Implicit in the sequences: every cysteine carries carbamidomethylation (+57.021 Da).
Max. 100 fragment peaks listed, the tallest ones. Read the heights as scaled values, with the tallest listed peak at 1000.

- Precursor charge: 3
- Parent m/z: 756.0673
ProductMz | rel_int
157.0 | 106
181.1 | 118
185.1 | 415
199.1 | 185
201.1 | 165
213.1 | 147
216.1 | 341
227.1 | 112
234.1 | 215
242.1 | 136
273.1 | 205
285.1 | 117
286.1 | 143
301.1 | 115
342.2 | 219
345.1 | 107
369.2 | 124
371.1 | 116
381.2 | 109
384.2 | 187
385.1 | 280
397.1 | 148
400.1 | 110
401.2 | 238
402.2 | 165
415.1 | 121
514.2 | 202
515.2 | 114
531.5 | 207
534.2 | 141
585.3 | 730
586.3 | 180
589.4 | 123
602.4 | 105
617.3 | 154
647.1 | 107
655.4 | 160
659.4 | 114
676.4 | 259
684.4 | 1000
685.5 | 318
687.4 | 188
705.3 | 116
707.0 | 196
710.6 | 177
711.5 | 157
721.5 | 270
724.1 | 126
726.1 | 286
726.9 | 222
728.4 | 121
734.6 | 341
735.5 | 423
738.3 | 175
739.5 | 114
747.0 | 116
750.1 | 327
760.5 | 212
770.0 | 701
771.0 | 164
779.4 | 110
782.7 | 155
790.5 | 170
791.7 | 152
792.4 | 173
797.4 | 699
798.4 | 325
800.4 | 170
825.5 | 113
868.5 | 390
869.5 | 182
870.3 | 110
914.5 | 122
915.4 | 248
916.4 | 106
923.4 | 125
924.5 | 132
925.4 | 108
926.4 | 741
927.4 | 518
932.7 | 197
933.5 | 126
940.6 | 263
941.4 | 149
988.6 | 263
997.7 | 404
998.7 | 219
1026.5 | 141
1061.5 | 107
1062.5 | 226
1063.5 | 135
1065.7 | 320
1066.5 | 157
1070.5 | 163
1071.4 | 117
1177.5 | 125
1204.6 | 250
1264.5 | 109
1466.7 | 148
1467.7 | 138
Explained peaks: 185.1 y1+ +R[+10.0083], 385.1 y3+ +AE, 514.2 y4+ +E, 585.3 y5+ +A, 684.4 y6+ +V, 797.4 y7+ +I, 926.4 y8+ +E, 1062.5 y9+ +K[+8.0142], 1177.5 y10+ +D, 589.4 y10++, 676.4 y12++ +SS, 1466.7 y13+ +D, 790.5 y14++ +I, 868.5 y16++ +GV, 997.7 y18++ +EE, 1065.7 y19++ +K[+8.0142], 273.1 b2+ +K[+8.0142]K[+8.0142], 687.4 b6+, 800.4 b7+ +I, 915.4 b8+ +D, 1204.6 b11+ +SSD, 735.5 b13++ +K[+8.0142]E, 779.4 y7-H2O+, 750.1 precursor-H2O+++, 586.3 y5+ isotope, 685.5 y6+ isotope, 798.4 y7+ isotope, 916.4 b8+ isotope, 927.4 y8+ isotope, 1063.5 y9+ isotope, 1467.7 y13+ isotope
Plausible peptides:
1. K[+8.0142]K[+8.0142]EEGVIDSSDK[+8.0142]EIVAEAER[+10.0083] - 99%
Molecular formula: C69[13C]24H158N16[15N]10O37
Calculated mass: 2265.1790 Da
Source protein: Eukaryotic translation initiation factor 5 (EIF5, P55010)

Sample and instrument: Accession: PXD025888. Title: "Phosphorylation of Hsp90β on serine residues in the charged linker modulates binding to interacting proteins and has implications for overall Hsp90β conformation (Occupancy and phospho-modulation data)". Derived from Homo sapiens. Acquisition instrument: Orbitrap Fusion. MS2 resolution: low (0.5 m/z tolerance).